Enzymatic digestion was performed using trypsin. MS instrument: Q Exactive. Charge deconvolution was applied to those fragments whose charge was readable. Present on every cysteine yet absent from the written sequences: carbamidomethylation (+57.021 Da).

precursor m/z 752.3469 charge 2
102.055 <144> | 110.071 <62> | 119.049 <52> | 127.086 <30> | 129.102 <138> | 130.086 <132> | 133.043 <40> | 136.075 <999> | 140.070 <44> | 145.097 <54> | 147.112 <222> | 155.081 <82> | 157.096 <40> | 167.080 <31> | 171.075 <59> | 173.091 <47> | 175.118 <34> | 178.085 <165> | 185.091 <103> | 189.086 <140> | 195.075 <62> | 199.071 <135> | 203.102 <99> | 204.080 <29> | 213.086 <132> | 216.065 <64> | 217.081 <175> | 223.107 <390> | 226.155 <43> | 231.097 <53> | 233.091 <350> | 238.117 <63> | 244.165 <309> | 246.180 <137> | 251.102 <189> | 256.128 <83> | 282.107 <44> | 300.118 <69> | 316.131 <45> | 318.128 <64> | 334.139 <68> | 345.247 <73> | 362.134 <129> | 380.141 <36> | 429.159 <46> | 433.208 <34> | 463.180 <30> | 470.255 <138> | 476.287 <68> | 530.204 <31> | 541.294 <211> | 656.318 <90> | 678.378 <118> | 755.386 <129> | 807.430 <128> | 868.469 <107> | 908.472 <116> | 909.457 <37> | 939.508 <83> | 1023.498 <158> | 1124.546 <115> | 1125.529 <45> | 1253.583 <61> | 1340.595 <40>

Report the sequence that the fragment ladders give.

Given a precursor m/z of 752.3469 and a charge of 2+, the neutral mass equals 1502.679 Da.

The y series is read from the C-terminus and starts from water plus a proton (19.018):
y1 147.112: +128.094 = K
y2 246.180: +99.068 = V
y3 345.247: +99.067 = V
y4 476.287: +131.040 = M
y6 678.378: +202.091 = a gap, perhaps A + M, or T + T
y7 807.430: +129.052 = E
y8 908.472: +101.042 = T
y9 1023.498: +115.026 = D
y10 1124.546: +101.048 = T
y11 1253.583: +129.037 = E
Last y ion to MH+: 250.10 = a gap, perhaps S + Y

b series (read from the N-terminus; start 1.007, a proton):
b2 251.102: +250.095 = a gap, perhaps S + Y
b3 380.141: +129.039 = E

Result: (250.095 Da)ETDTE(202.091 Da)MVVK, incomplete where a mass is shown.

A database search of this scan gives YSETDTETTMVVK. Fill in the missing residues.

YS weighs 250.095, for the gap of 250.095.
TT weighs 202.095, for the gap of 202.091.
The whole peptide comes to 1502.681 Da, against 1502.679 measured.

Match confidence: 99%
Labelled peaks:
102.055  E immonium
129.102  y1-H2O
130.086  y1-NH3
136.075  Y immonium
147.112  y1
185.091  int TT-H2O
189.086  int SE-CO
199.071  int SE-H2O
203.102  int TT
213.086  int ET-H2O
217.081  int SE
223.107  a2
231.097  int ET
233.091  b2-H2O
246.180  y2
251.102  b2
300.118  int SET-H2O
316.131  int TTM-H2O
318.128  int SET
334.139  int TTM
345.247  y3
362.134  b3-H2O
380.141  b3
433.208  int TTMV
463.180  b4-H2O
476.287  y4
678.378  y6
807.430  y7
908.472  y8
1023.498  y9
1124.546  y10
1253.583  y11